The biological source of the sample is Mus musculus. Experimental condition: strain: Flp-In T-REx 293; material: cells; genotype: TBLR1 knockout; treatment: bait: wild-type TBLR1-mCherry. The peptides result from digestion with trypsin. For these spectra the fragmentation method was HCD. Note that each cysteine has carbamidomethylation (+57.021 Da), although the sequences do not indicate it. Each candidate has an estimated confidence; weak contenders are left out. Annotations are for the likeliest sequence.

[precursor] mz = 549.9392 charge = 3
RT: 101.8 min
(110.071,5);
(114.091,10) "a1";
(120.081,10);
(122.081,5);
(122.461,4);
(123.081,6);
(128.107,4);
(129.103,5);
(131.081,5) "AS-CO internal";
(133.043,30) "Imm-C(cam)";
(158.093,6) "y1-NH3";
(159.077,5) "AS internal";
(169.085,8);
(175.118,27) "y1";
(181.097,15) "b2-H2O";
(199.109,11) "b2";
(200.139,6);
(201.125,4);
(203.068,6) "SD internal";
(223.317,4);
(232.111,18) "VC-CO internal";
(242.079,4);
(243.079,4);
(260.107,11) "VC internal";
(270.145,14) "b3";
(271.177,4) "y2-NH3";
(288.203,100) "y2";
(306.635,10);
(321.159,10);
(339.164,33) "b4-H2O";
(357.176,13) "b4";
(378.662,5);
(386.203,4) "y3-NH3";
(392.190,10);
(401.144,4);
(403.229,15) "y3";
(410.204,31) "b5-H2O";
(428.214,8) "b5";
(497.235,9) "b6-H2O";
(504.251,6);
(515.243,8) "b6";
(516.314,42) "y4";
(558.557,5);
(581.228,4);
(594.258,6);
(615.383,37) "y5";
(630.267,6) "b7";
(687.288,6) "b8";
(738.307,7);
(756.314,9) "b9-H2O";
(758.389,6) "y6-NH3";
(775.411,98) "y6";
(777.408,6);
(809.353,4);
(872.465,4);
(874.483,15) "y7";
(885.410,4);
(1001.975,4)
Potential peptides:
#1 [+42.0106]-VGASASDGSVCVLDLR (90%)
Modifications: acetylation on the N-terminus; Formula: C67H114N20O26S; Monoisotopic mass: 1646.7934 Da; Precursor mass error: +1.4 ppm; Explained intensity: 79%; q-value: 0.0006; Order not shown by the fragments: V1-G2